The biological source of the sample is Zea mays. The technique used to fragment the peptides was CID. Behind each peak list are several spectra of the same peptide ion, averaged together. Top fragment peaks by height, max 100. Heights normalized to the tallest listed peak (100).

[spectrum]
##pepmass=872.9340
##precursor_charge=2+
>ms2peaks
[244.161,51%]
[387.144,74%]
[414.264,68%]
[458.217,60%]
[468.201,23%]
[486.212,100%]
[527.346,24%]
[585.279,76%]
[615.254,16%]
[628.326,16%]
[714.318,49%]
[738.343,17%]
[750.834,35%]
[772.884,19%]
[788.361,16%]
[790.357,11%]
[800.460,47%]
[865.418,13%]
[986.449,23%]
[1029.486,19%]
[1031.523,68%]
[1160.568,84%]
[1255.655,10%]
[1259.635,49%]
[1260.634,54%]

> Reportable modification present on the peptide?
Yes. Modification entry: carbamidomethylation on C8 and carbamidomethylation on C10.

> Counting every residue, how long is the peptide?
16 residues in total.

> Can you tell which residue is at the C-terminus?
That is lysine (K).

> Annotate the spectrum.
y2 +PK = 244.161, y4 +GL = 414.264, y5 +I = 527.346, y7 +C(+57.02)L = 800.460, y9 +C(+57.02)A = 1031.523, y10 +E = 1160.568, y11 +V = 1259.635, y14(2+) +ADV = 772.884, b4 = 387.144, b5 +V = 486.212, b6 +V = 585.279, b7 +E = 714.318, b5-H2O = 468.201, a5 = 458.217, y11 13C = 1260.634

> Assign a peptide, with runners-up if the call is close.
AEADVVEC(+57.02)AC(+57.02)LIGLPK - 99%

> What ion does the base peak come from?
That peak, m/z 486.212, is b5: the first 5 residues (AEADV), charge 1+.

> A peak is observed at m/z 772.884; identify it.
m/z 772.884 is due to y14(2+), that is, the last 14 residues (ADVVECACLIGLPK), charge 2+.

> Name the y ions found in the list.
y2, y4, y5, y7, y9, y10, y11 and y14.

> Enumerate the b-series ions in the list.
b4, b5, b6 and b7.